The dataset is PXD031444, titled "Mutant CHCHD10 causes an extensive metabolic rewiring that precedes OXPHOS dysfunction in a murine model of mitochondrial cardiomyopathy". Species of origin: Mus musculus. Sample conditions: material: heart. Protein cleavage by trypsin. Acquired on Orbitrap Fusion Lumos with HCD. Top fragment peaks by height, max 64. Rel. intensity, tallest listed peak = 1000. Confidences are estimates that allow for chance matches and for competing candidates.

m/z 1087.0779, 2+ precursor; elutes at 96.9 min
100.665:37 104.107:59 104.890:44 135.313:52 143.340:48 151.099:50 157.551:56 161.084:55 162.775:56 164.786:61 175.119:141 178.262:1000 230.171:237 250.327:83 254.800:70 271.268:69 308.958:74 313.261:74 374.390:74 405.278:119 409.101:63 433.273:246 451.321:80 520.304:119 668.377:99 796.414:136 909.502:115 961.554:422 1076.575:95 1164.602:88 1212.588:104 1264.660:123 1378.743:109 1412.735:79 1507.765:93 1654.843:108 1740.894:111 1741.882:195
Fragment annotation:
* 175.119 = y1
* 961.554 = y8
* 1076.575 = y9
* 1264.660 = y11
* 1740.894 = y15
* 433.273 = b1
* 520.304 = b2
* 796.414 = b4
* 909.502 = b5
* 1412.735 = b10
* 405.278 = a1
* 1741.882 = y15 iso1
Peptide: [TMTpro]-QSFELTSDLSILQMTR (confident)
Bond coverage: 8 of 15; From protein: Sarcolemmal membrane-associated protein (Slmap, Q3URD3); Protein positions: 717-732; Precursor neutral mass: 2172.141 Da; Residues the ladder does not order: F3-E4, T6-S7, L9-S10, I11-T15